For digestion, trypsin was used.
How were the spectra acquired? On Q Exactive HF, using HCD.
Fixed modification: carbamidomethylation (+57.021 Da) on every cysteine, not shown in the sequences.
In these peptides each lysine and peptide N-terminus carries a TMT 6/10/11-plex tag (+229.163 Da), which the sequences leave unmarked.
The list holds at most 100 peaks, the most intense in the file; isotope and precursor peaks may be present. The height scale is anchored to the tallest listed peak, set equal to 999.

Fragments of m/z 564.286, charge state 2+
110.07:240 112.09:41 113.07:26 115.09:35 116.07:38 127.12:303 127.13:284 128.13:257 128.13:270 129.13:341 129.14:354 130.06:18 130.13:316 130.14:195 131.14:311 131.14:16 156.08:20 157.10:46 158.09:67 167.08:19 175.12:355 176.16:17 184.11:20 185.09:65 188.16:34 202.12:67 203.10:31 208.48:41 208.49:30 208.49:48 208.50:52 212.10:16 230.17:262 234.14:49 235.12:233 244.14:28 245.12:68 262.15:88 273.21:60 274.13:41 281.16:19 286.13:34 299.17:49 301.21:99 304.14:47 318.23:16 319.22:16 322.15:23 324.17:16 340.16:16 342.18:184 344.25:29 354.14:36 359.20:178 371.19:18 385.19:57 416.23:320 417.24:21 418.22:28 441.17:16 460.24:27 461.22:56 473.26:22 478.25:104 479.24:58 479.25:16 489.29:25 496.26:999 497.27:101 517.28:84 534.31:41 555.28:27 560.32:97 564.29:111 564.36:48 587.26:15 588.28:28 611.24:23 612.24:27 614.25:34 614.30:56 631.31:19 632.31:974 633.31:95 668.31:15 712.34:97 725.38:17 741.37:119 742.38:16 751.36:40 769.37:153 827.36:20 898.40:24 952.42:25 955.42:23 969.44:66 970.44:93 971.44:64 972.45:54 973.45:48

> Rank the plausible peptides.
  ADTDHPSR [0.99]

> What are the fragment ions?
- y(1), 175.12
- y(2), 262.15
- y(3), 359.20
- y(4), 496.26
- y(6), 712.34
- y(7), 827.36
- b(1), 301.21
- b(2), 416.23
- b(3), 517.28
- b(4), 632.31
- b(5), 769.37
- b(5)²⁺, 385.19
- y(1)-NH3, 158.09
- y(2)-H2O, 244.14
- y(2)-NH3, 245.12
- y(3)-NH3, 342.18
- y(4)-H2O, 478.25
- y(4)-NH3, 479.24
- b(4)-H2O, 614.30
- b(5)-H2O, 751.36
- a(1), 273.21
- a(3), 489.29
- a(5), 741.37
- precursor-H2O²⁺, 555.28
- precursor²⁺, 564.29
- PS-CO internal, 157.10
- PS-H2O internal, 167.08
- PS internal, 185.09
- HP internal, 235.12
- HPS-H2O internal, 304.14
- HPS internal, 322.15
- TDH internal, 354.14
- imm H, 110.07
- imm R-NH3, 112.09
- tag ion, 230.17
- reporter ion, 127.12
- reporter ion, 127.13
- reporter ion, 128.13
- reporter ion, 128.13
- reporter ion, 129.13
- reporter ion, 129.14
- reporter ion, 130.13
- reporter ion, 130.14
- reporter ion, 131.14
- reporter ion, 131.14
- b(2)+i, 417.24
- y(4)-H2O+i, 479.25
- y(4)+i, 497.27
- b(4)+i, 633.31
- a(5)+i, 742.38